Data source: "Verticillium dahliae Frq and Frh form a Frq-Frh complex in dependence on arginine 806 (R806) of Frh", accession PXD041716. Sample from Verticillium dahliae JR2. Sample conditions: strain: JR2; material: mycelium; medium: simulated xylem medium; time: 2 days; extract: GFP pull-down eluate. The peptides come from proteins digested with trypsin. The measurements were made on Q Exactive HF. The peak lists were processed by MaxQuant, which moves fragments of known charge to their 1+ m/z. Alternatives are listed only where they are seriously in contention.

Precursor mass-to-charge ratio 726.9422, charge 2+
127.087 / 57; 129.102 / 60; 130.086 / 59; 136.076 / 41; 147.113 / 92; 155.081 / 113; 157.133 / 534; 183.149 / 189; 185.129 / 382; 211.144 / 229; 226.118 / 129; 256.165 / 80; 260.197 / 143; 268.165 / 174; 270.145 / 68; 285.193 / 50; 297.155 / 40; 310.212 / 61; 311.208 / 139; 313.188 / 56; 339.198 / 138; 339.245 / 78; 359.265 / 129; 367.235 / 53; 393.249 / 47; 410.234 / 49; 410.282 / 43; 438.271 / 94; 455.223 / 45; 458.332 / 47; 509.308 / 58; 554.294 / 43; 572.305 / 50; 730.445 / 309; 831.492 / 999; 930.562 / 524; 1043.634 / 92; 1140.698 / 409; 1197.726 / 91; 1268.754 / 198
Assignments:
831.492	y8
157.133	a2
930.562	y9
1140.698	y11
185.129	b2
730.445	y7
211.144	internal PL
1268.754	y13
183.149	internal PL-CO
268.165	internal GPL
260.197	y2
359.265	y3
226.118	internal AGP
155.081	internal GP
147.113	y1
1197.726	y12
256.165	b3
310.212	internal PLV
129.102	y1-H2O
130.086	y1-NH3
127.087	internal GP-CO
313.188	b4
367.235	internal GPLV
285.193	a4
458.332	y4
Sequence: AIAGPLVTGNTVVLK
How sure: secure
Close rivals: -
Formula: C66H117N17O19
Error: -0.9 ppm
Share of listed intensity explained: 83%
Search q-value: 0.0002
Precursor neutral mass: 1451.870 Da
Stretches of unproven order: A1-I2, P5-L6, G9-T11